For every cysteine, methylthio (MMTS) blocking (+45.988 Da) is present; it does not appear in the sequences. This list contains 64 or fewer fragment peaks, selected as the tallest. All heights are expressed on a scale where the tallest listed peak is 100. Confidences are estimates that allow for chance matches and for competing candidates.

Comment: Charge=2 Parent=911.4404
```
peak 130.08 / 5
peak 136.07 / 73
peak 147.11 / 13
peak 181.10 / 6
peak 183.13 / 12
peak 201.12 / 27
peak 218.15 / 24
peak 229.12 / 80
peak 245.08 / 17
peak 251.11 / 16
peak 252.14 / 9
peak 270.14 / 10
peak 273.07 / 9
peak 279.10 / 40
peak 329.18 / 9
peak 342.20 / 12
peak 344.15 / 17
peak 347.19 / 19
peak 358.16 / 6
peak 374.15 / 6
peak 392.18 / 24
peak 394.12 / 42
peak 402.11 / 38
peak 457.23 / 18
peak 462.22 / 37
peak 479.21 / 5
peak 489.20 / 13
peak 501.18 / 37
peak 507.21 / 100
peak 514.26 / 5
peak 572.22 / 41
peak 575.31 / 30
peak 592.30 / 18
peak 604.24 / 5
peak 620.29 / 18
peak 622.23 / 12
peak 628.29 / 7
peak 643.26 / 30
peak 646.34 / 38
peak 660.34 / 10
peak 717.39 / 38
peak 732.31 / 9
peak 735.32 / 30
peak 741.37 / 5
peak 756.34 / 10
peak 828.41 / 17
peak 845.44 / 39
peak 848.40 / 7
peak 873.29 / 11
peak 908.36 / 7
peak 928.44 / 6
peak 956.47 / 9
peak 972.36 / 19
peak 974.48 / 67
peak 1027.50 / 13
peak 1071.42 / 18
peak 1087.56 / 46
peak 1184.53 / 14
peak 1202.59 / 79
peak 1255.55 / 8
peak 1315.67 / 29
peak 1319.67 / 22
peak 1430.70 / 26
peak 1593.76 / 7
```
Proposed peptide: LDYDLDLEQAALDEAK (99%)
Modified residues: none
Precursor error: -1.0 ppm
Measured neutral mass: 1820.866 Da
Ion assignments: y1+ 147.11, y2+ 218.15, y3+ 347.19, y4+ 462.22, y5+ 575.31, y6+ 646.34, y8+ 845.44, y9+ 974.48, y10+ 1087.56, y11+ 1202.59, y12+ 1315.67, y13+ 1430.70, y14+ 1593.76, b2+ 229.12, b3+ 392.18, b4+ 507.21, b5+ 620.29, b6+ 735.32, b7+ 848.40, y8-NH3+ 828.41, y9-H2O+ 956.47, b4-H2O+ 489.20, a2+ 201.12, a4+ 479.21, a5+ 592.30, internal DE 245.08, internal DY 279.10, internal LDL 342.20, internal DLD 344.15, internal DLE 358.16, internal DYD 394.12, internal DLDL 457.23, immonium Y 136.07

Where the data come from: Sample organism: Heligmosomoides polygyrus bakeri. Sample details: material: excretory-secretory products; time: L4 stage (6 days post infection). Proteins were proteolysed with trypsin. MS instrument: LTQ Orbitrap Elite.